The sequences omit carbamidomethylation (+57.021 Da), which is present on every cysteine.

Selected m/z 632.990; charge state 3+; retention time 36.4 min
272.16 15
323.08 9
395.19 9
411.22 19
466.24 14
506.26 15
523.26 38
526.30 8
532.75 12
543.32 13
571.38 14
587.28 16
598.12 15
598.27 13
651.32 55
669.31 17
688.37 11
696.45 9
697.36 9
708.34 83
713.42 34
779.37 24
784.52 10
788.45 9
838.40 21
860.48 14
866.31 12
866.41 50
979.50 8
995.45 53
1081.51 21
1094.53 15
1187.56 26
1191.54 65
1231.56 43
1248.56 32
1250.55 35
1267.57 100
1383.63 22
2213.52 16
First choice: SLALSAYPVESAGQGAYGR - 98%
Modified residues: none | Elemental formula: C83H129N23O28 | Theoretical neutral mass: 1895.9377 Da | Matched intensity: 40% | Backbone bonds with an ion: 10 of 18 | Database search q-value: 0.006 | From protein: Aminopeptidase N-like protein peptidase family M1 (Fjoh_3437, A5FEB2) | Taxon: Flavobacterium johnsoniae | Precursor neutral mass: 1895.948 Da | Order not fixed by the main ion series: S1-A3, L4-A6, Y7-P8, A16-R19
Ion assignments:
272.16 15 b3
323.08 9 ?
395.19 9 ?
411.22 19 ?
466.24 14 y4
506.26 15 ?
523.26 38 y5
526.30 8 ?
532.75 12 ?
543.32 13 b6
571.38 14 ?
587.28 16 y12-H2O(2+)
598.12 15 ?
598.27 13 ?
651.32 55 y6
669.31 17 y13-NH3(2+)
688.37 11 b7-H2O
696.45 9 ?
697.36 9 ?
708.34 83 y7
713.42 34 ?
779.37 24 y8
784.52 10 ?
788.45 9 ?
838.40 21 ?
860.48 14 ?
866.31 12 ?
866.41 50 y9
979.50 8 ?
995.45 53 y10
1081.51 21 ?
1094.53 15 y11
1187.56 26 ?
1191.54 65 ?
1231.56 43 ?
1248.56 32 ?
1250.55 35 ?
1267.57 100 ?
1383.63 22 ?
2213.52 16 ?

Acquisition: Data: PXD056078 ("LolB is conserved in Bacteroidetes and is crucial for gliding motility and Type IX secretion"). The biological source of the sample is Flavobacterium johnsoniae. Membranes pelleted by ultracentrifugation, inner membrane solubilized with N-lauroylsarcosine; FASP trypsin digestion; nanoElute2 60 min gradient, C18 25 cm column; timsTOF Pro PASEF; PEAKS label-free quantification. Protease for the digest: trypsin. Instrument | timsTOF Pro.